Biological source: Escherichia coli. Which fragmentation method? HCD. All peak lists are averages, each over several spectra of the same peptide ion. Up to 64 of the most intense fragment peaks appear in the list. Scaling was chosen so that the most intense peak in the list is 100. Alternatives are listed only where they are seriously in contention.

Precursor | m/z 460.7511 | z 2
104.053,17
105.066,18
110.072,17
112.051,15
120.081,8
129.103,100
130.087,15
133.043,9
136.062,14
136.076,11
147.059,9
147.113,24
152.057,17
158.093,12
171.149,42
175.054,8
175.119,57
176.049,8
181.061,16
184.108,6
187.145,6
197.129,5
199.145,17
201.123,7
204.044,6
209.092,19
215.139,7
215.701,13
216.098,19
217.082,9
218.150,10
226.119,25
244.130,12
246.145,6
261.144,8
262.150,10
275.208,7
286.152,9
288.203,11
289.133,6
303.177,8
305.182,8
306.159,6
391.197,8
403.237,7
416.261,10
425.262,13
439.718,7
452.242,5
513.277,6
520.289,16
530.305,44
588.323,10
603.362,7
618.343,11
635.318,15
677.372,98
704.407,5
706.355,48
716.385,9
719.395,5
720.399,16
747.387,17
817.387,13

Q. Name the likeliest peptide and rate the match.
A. DKFNLQR
Estimated confidence: 99%

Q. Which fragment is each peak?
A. 677.372 [y5], 175.119 [y1], 530.305 [y4], 226.119 [b2-H2O], 244.130 [b2], 158.093 [y1-NH3], 416.261 [y3], 286.152 [y2-NH3], 303.177 [y2], 391.197 [b3], 120.081 [immonium F], 403.237 [y6^2], 513.277 [y4-NH3], 452.242 [prec-NH3^2]

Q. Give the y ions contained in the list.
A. y1, y2, y3, y4, y5 and y6.

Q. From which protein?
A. Uncharacterized transcriptional regulator YjhU (yjhU, P39356), residues 77 to 83.